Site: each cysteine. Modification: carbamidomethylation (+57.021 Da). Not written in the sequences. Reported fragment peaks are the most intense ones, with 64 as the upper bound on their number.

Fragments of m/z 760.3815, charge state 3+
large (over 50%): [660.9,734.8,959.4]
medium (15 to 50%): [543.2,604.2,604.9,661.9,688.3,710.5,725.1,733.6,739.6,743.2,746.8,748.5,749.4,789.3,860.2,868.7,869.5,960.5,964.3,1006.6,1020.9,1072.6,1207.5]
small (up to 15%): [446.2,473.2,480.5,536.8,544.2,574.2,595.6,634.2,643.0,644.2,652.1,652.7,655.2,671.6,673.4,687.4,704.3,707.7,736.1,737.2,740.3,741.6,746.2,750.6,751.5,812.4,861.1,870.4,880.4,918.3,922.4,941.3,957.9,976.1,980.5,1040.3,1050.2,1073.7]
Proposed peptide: SLQDVDMAVIN[+0.9840]GNYALQADLK
Estimated confidence: 75%
Other contenders: SLQDVDMAVINGN[+0.9840]YALQADLK (15%)
Too few site-determining ions to place the modification firmly.
Neutral mass: 2278.123 Da
Assignments, taking the likeliest candidate:
  446.2 y4
  536.8 b10^2
  543.2 b5
  544.2 b5 iso1
  574.2 y5
  604.2 y11^2
  660.9 y12^2
  687.4 y6
  710.5 y13^2
  746.2 y14^2
  789.3 b7
  868.7 y16^2
  959.4 b9
  960.5 b9 iso1
  976.1 y18^2
  1040.3 y19^2
  1207.5 y11

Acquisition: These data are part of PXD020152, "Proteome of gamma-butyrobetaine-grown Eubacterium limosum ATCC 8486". Taxon: Eubacterium limosum. The sample: strain: ATCC 8486; genome: CP019962.1; material: cells; treatment: gamma-butyrobetaine as growth substrate; dose: 50 mM; medium: defined anaerobic low salt medium. Proteins were digested with trypsin. These spectra were measured on Orbitrap Fusion. Fragments were measured at unit resolution, so match them within 0.5 m/z.